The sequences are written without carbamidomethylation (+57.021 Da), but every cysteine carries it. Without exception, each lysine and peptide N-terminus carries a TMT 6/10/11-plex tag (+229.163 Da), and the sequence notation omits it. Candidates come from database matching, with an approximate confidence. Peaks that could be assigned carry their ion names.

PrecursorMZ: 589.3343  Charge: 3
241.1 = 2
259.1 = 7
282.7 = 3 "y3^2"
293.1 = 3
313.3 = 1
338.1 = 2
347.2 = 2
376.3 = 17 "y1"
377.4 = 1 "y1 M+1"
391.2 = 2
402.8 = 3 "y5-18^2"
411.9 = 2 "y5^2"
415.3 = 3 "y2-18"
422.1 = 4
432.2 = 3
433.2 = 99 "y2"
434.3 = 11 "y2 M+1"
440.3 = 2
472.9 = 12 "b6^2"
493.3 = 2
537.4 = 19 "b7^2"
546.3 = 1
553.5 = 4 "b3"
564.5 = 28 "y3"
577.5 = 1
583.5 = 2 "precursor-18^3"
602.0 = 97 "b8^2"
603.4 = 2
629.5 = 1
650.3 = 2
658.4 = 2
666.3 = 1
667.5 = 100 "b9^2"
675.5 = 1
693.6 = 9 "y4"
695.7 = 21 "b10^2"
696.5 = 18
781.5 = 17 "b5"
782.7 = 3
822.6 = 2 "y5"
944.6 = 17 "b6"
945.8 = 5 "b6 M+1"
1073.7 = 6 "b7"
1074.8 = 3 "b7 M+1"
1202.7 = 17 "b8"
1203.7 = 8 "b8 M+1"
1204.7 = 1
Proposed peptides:
#1 PIIDLYEEMGK [0.99]
Modifications: only the fixed ones
Monoisotopic mass: 1764.9738 Da
Error: +4.1 ppm
Explained intensity: 89%
Species: Homo sapiens
Observed mass: 1764.981 Da
Order not shown by the fragments: P1-I3, D4-L5

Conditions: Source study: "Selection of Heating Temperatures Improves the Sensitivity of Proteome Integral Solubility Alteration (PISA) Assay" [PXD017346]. Taxon: Homo sapiens. Sample details: material: cell line lysate. The digestion used trypsin. Acquisition details: instrument Orbitrap Fusion, fragmentation CID. Expect fragment mass errors of up to 0.5 m/z.